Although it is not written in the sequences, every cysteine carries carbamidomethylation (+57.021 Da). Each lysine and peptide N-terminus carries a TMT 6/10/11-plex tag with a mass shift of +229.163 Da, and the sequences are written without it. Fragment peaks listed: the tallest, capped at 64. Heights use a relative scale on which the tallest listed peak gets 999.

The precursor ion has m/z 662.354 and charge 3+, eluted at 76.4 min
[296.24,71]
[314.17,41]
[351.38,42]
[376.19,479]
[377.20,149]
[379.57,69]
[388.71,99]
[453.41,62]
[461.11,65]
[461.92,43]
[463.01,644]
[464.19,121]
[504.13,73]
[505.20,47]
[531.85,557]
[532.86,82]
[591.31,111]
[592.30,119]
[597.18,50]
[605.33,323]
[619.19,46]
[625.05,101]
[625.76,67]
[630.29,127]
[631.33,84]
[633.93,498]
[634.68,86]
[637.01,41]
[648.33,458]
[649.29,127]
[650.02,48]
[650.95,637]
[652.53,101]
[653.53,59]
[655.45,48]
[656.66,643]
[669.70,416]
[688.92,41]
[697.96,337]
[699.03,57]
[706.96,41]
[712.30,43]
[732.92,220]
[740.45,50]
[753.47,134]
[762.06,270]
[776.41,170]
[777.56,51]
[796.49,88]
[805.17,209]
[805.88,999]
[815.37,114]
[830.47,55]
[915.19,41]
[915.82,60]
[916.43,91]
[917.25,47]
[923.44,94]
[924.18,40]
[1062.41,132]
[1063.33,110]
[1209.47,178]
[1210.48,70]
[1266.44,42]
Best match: LQDTNNFFGAGQSK
Confidence: very strong
Modified residues: only the fixed ones; Formula: C82[13C]8H139N21[15N]2O27; Calculated monoisotopic mass: 1984.0420 Da; Explained intensity: 63%; Protein's organism: Mus musculus; Residues the ladder does not order: L1-T4, N5-F7
Identified fragments:
296.24	y3++
376.19	y1+
377.20	y1+ iso1
388.71	y6++
531.85	b7++
591.31	y3+
605.33	b8++
630.29	y4-H2O+
633.93	b9++
648.33	y4+
649.29	y4+ iso1
650.02	y10++
656.66	parent-H2O+++
669.70	b10++
688.92	b11-H2O++
697.96	b11++
762.06	b12++
776.41	y6+
777.56	y6+ iso1
796.49	b13-H2O++
805.88	b13++
923.44	y7+
1062.41	b7+
1063.33	b7+ iso1
1209.47	b8+
1210.48	b8+ iso1
1266.44	b9+

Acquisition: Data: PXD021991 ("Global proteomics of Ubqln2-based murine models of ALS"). Species listed for the study: Homo sapiens and Mus musculus. Proteins were subjected to digestion with trypsin. For these spectra the fragmentation method was CID. MS2 resolution: low (0.5 m/z tolerance).